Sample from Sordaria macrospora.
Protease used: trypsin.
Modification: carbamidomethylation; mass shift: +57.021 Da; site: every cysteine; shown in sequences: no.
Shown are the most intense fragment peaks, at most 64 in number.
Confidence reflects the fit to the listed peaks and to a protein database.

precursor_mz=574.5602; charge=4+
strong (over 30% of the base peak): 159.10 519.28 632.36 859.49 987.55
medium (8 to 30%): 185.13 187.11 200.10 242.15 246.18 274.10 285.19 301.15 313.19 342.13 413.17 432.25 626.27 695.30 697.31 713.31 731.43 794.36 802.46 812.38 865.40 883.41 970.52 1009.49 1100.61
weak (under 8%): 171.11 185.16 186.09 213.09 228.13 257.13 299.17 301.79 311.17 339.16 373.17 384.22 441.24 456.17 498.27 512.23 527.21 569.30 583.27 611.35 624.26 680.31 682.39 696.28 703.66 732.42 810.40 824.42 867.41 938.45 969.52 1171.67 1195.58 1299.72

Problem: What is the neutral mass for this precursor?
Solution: Result 2294.212 Da; calc: (m/z − 1.00728) × 4.

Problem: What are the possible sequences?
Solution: {"SVNPDEAVAIGAAIQGAVLSGEVK": 0.99}

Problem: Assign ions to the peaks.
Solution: 859.49: y9 | 632.36: y6 | 519.28: y5 | 987.55: y10 | 731.43: y7 | 970.52: y10-NH3 | 200.10: int(GAA) | 713.31: b7 | 187.11: b2 | 432.25: y4 | 313.19: int(AIQ) | 413.17: int(PDEA) | 812.38: b8 | 883.41: b9 | 695.30: b7-H2O | 246.18: y2 | 794.36: b8-H2O | 242.15: int(IQ) | 802.46: y8 | 274.10: int(SGE) | 865.40: b9-H2O | 301.15: b3 | 342.13: int(PDE) | 185.13: int(AI) | 512.23: int(PDEAV) | 456.17: int(NPDE) | 186.09: int(QG) | 1171.67: y12 | 171.11: int(AV) | 228.13: int(GAV) | 373.17: int(SGEV) | 213.09: int(PD) | 696.28: b7-NH3 | 257.13: int(QGA) | 624.26: b6-H2O | 299.17: int(IQG) | 311.17: int(VNP) | 1299.72: y14 | 1195.58: b13

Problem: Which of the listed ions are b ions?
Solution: b2, b3, b7, b8, b9 and b13.